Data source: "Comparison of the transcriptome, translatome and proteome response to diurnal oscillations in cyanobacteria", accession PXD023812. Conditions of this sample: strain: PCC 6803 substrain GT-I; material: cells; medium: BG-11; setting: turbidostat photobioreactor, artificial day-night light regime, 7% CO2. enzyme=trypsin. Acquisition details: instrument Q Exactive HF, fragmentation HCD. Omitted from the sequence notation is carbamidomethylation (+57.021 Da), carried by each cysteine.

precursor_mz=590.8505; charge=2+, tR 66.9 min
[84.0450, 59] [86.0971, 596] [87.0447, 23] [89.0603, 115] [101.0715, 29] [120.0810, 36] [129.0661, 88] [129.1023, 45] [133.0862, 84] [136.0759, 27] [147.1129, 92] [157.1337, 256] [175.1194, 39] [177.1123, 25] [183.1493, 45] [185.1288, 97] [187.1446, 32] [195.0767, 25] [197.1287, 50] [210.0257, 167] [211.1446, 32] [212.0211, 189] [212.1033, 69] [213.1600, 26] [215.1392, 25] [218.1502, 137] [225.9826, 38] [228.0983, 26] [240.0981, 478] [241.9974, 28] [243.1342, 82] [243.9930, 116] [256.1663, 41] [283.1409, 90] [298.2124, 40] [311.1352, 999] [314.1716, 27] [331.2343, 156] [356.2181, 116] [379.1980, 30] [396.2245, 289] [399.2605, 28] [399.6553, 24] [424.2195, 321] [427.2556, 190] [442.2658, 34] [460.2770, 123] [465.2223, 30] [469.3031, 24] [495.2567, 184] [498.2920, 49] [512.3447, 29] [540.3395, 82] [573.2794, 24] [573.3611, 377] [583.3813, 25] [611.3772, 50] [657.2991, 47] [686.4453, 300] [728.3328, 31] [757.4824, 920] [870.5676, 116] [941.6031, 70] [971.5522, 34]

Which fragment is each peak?
147.1129: y1 | 218.1502: y2 | 331.2343: y3 | 460.2770: y4 | 573.3611: y5 | 686.4453: y6 | 757.4824: y7 | 870.5676: y8 | 941.6031: y9 | 240.0981: b2 | 311.1352: b3 | 424.2195: b4 | 495.2567: b5 | 129.1023: y1-18 | 442.2658: y4-18 | 84.0450: a1 | 212.1033: a2 | 283.1409: a3 | 396.2245: a4 | 157.1337: int. AI-28 | 185.1288: int. AI | 215.1392: int. LE-28 | 243.1342: int. LE | 256.1663: int. AIA | 298.2124: int. IAI | 314.1716: int. ELA | 356.2181: int. ILE | 427.2556: int. AILE | 469.3031: int. ILEL | 86.0971: imm L/I | 101.0715: imm Q

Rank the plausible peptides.
[Gln->pyro-Glu]-QQAIAILELAK
Confidence: almost certain, 99%

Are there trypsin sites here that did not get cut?
No.

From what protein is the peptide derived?
Ssl8008 protein (ssl8008, Q6ZE84), residues 54 to 64.